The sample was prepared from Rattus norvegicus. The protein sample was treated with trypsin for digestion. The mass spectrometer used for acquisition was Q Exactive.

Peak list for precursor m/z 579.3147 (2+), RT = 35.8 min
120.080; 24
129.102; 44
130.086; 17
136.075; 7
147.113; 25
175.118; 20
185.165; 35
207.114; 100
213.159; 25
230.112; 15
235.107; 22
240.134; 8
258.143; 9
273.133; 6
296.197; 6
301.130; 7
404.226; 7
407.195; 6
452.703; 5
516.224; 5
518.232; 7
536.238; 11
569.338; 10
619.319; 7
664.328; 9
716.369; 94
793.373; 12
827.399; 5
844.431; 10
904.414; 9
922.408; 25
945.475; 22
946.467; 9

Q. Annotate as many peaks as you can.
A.
175.118: y1 +R
404.226: y4 +SAA
619.319: y6 +SQ
716.369: y7 +P
844.431: y8 +Q
945.475: y9 +T
213.159: b2 +VL
827.399: y8-NH3
296.197: b3-H2O
185.165: a2
230.112: int(SAA)

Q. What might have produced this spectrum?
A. VLTQPSQSAAR [99%]

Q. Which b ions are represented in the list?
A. b2.

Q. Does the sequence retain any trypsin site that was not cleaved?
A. No missed cleavages.